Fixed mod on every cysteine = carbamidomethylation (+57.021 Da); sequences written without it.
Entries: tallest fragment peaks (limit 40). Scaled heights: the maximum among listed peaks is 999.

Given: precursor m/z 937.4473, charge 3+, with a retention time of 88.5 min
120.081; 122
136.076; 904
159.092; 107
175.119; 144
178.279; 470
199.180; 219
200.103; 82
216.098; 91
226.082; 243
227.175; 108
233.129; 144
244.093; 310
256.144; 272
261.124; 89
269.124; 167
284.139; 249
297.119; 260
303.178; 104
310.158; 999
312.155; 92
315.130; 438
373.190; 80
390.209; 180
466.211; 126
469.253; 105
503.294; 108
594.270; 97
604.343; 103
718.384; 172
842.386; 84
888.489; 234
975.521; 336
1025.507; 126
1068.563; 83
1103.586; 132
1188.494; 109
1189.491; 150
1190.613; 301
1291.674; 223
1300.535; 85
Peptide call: ENAYPWPYGSK(bio)TSQSGLNTLSQR - 85%; else another sequence or form - 15%
Mass error: +2.5 ppm; Matched intensity: 60%; Backbone bonds with an ion: 13 of 22; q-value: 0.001; Protein match: Aurora kinase B (Aurkb, O70126); Residues whose order the peaks leave open: E1-N2, Y4-W6, P7-T12, G16-L17
Annotated peaks:
mz,ion
136.08,imm(Y)
159.09,imm(W)
175.12,y1
216.10,a2
226.08,b2-H2O
233.13,int. YP-CO
244.09,b2
256.14,int. PW-CO
261.12,int. YP
284.14,int. PW
297.12,b3-H2O
303.18,y2
315.13,b3
390.21,y3
503.29,y4
604.34,y5
718.38,y6
888.49,y8
975.52,y9
1025.51,y17^2
1103.59,y10
1190.61,y11

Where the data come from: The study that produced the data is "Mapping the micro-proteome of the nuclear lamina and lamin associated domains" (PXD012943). Species of origin: Mus musculus. Proteolytic enzyme: trypsin. Fragmentation by HCD; spectra measured on LTQ Orbitrap.